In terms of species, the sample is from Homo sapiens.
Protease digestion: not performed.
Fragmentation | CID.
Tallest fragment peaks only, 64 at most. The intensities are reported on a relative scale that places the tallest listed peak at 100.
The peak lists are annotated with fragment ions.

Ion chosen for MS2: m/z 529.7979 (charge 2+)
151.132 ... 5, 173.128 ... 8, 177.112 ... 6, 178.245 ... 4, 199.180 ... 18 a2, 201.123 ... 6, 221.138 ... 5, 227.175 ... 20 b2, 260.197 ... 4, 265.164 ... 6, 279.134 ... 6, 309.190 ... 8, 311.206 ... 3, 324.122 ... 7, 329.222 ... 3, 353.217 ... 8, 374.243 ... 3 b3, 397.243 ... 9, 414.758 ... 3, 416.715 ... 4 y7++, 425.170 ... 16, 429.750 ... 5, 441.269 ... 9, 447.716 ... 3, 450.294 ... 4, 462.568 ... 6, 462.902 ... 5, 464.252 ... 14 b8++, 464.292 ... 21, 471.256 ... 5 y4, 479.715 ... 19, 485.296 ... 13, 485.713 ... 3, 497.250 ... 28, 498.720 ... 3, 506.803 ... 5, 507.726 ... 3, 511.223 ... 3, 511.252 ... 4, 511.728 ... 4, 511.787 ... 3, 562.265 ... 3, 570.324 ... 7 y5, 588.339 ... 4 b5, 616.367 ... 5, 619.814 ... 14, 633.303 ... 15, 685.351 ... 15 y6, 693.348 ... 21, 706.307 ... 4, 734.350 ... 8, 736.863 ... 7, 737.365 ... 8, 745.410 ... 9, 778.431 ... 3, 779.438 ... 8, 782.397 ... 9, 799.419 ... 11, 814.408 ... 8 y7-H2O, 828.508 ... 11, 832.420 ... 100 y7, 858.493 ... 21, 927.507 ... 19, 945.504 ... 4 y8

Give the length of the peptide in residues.
Residues: 9.

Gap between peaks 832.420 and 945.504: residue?
The difference is 113.084, which corresponds to leucine or isoleucine (L/I), residue mass 113.084.

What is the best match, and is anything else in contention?
LLFDVHTTL
Probability correct: 0.99
Not ruled out: n/a

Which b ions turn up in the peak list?
b2, b3, b5 and b8.

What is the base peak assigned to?
At m/z 832.420: y7, corresponding to the last 7 residues (FDVHTTL), charge 1+.

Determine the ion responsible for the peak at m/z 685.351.
The m/z 685.351 peak is y6, meaning the last 6 residues (DVHTTL), charge 1+.